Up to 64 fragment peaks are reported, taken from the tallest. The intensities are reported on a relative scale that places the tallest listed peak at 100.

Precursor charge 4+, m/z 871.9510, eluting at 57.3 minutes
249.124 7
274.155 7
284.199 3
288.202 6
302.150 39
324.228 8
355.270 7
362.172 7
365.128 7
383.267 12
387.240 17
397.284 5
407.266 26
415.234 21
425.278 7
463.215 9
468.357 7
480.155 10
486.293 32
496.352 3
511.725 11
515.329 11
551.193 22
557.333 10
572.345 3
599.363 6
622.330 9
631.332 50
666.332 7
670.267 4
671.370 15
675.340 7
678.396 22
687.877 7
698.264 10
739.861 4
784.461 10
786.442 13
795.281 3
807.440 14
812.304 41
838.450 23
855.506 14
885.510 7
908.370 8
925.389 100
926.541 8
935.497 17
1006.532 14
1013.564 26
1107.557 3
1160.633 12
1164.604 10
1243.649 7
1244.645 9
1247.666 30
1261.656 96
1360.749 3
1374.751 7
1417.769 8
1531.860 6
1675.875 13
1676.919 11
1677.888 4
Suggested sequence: [+57.0215]-FC[+57.0215]DAFNIPLITFVDVPGFLPGTAQEYGGIIR
ID confidence: 0.85
Alternative assignments: none
Elemental formula: C163H242N38O45S | Explained intensity: 64% | Bonds covered: 16 of 30 | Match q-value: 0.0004 | Protein: Propionyl-CoA carboxylase beta chain, mitochondrial (PCCB, P05166) | Neutral mass: 3483.775 Da
Labelled peaks: y2 +IR (288.202), y5 +GGI (515.329), y6 +Y (678.396), y7 +E (807.440), y8 +Q (935.497), y9 +A (1006.532), y11 +GT (1164.604), y12 +P (1261.656), y12++ (631.332), y13 +L (1374.751), y13++ (687.877), y16 +PGF (1675.875), y16++ (838.450), b2 +[+57.0215]-FC[+57.0215] (365.128), b3 +D (480.155), b4 +A (551.193), b5 +F (698.264), b6 +N (812.304), b7 +I (925.389), y12-H2O (1243.649), y12-NH3 (1244.645), y12-H2O++ (622.330), b6-NH3 (795.281), b7-NH3 (908.370), a5 (670.267), internal TF (249.124), internal GII (284.199), internal PGF (302.150), internal IPL (324.228), internal FVD (362.172), internal PGFL (415.234), internal PLIT (425.278), internal PLITF (572.345)

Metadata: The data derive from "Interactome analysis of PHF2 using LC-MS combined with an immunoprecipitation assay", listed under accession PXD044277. The sample is from Homo sapiens. Protein digestion was performed with trypsin. Fragmentation by HCD; spectra measured on Q Exactive.